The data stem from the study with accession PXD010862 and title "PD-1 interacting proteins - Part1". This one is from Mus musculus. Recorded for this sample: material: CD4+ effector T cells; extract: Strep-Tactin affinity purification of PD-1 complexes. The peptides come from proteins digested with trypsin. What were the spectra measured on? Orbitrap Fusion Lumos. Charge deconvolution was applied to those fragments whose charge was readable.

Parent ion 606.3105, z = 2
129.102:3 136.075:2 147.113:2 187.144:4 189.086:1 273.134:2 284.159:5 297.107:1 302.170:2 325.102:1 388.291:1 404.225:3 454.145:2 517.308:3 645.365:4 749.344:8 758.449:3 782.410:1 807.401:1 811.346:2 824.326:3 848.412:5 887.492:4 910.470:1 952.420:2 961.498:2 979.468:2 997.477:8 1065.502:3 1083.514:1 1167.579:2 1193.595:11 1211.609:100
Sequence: TIDDLEDKLK and a sodium ion in place of a proton (+21.982 Da), position not fixed by the fragments [low]
Observed mass: 1210.606 Da
Fragment ions:
129.102 3 y1-H2O
136.075 2 unassigned
147.113 2 y1
187.144 4 a2
189.086 1 unassigned
273.134 2 unassigned
284.159 5 unassigned
297.107 1 unassigned
302.170 2 a3
325.102 1 unassigned
388.291 1 y3
404.225 3 unassigned
454.145 2 unassigned
517.308 3 unassigned
645.365 4 unassigned
749.344 8 unassigned
758.449 3 unassigned
782.410 1 unassigned
807.401 1 unassigned
811.346 2 unassigned
824.326 3 b7
848.412 5 unassigned
887.492 4 unassigned
910.470 1 unassigned
952.420 2 b8
961.498 2 unassigned
979.468 2 y8-H2O
997.477 8 y8
1065.502 3 b9
1083.514 1 unassigned
1167.579 2 unassigned
1193.595 11 unassigned
1211.609 100 precursor